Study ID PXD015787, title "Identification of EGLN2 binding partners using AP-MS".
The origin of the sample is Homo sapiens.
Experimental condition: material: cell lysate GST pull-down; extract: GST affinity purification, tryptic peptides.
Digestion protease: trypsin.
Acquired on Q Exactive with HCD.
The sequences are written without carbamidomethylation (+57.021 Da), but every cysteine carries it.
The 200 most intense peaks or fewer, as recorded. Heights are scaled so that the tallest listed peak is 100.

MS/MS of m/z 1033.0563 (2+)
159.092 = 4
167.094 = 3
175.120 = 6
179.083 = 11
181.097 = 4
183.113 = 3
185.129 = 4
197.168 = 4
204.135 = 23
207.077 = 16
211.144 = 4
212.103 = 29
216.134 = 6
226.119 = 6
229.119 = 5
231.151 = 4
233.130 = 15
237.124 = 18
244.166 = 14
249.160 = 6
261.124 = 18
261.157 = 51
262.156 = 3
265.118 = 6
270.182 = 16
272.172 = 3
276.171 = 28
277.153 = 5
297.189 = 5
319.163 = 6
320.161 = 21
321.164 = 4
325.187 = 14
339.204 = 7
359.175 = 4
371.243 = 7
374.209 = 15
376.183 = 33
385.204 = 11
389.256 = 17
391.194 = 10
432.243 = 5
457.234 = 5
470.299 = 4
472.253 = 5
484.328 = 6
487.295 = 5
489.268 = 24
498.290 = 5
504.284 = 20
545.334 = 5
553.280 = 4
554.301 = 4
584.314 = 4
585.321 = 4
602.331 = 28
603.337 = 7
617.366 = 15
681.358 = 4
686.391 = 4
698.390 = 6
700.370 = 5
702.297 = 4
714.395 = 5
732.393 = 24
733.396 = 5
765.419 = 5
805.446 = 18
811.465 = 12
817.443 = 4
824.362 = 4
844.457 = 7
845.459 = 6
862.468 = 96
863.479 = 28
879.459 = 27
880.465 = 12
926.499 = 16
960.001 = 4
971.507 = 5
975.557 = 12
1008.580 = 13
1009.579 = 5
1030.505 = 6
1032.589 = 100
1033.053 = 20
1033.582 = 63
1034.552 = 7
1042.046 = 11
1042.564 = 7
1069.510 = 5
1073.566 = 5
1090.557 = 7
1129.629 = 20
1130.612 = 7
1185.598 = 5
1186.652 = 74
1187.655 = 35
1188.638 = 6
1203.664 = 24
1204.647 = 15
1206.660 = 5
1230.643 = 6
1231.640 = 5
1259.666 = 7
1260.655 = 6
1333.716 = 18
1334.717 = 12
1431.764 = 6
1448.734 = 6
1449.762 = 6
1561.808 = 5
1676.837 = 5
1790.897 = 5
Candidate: no reliable match